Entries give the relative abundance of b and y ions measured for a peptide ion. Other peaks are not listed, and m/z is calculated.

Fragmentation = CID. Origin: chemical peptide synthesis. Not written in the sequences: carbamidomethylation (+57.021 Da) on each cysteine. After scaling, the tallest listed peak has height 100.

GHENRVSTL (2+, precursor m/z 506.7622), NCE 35
[195.088,51] = b2
[233.150,22] = y2
[288.179,3] = y5++
[297.641,4] = b5++
[320.182,6] = y3
[324.130,26] = b3
[345.201,1] = y6++
[347.175,12] = b6++
[390.691,44] = b7++
[409.722,8] = y7++
[419.250,10] = y4
[438.173,3] = b4
[441.215,90] = b8++
[478.251,25] = y8++
[575.351,7] = y5
[594.274,10] = b5
[689.394,41] = y6
[693.343,29] = b6
[780.375,22] = b7
[818.437,100] = y7
[881.422,4] = b8

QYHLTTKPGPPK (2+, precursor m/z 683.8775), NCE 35
[244.166,6] = y2
[292.129,1] = b2
[312.197,1] = y6++
[341.218,100] = y3
[398.240,1] = y4
[413.245,3] = y8++
[429.188,15] = b3
[485.261,2] = b8++
[495.293,20] = y5
[513.772,3] = b9++
[538.317,58] = y10++
[542.272,9] = b4
[562.298,2] = b10++
[610.825,14] = b11++
[619.848,16] = y11++
[623.388,9] = y6
[643.320,15] = b5
[724.435,12] = y7
[744.367,3] = b6
[825.483,41] = y8
[872.462,8] = b7
[938.567,24] = y9
[1026.537,1] = b9
[1075.626,14] = y10
[1123.589,1] = b10
[1220.642,3] = b11
[1238.689,1] = y11

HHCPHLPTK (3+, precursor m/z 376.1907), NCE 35
[138.066,4] = b2++
[147.113,14] = y1
[173.110,1] = y3++
[218.082,2] = b3++
[229.652,1] = y4++
[248.160,4] = y2
[266.608,1] = b4++
[275.125,21] = b2
[298.182,21] = y5++
[335.137,90] = b5++
[345.213,49] = y3
[346.708,15] = y6++
[391.679,50] = b6++
[426.723,15] = y7++
[435.156,6] = b3
[440.206,16] = b7++
[458.297,28] = y4
[490.730,74] = b8++
[495.253,100] = y8++
[532.208,3] = b4
[595.356,5] = y5
[669.267,14] = b5
[692.409,12] = y6
[782.352,18] = b6
[852.440,2] = y7